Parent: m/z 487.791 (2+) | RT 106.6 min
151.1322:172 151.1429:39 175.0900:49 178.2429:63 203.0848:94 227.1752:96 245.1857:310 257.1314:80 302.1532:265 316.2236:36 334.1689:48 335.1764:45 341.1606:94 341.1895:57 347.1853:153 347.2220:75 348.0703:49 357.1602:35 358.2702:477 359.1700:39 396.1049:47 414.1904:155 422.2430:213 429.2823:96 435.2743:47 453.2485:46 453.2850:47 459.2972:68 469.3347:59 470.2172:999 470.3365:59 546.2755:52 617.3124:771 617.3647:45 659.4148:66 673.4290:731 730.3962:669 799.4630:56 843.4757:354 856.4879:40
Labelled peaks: 175.0900 is a(2); 203.0848 is b(2); 227.1752 is y(2)-H2O; 245.1857 is y(2); 302.1532 is b(3); 358.2702 is y(3); 546.2755 is b(5); 617.3124 is b(6); 673.4290 is y(6); 730.3962 is b(7); 843.4757 is b(8)
Call: AMVPFAILL
P(correct): 99%
Other contenders: none found
Modified residues: none
Chemical formula: C48H79N9O10S
Calculated monoisotopic mass: 973.5671 Da
Explained intensity: 56%
Bond coverage: 6 of 8
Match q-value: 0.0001
From protein: Sphingosine-1-phosphate transporter MFSD2B (MFSD2B, A6NFX1)
Precursor neutral mass: 973.567 Da
Residues whose order the peaks leave open: A1-M2, P4-F5

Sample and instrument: Species sampled: Homo sapiens. These peptides were analyzed without prior protease digestion. Which fragmentation method? CID.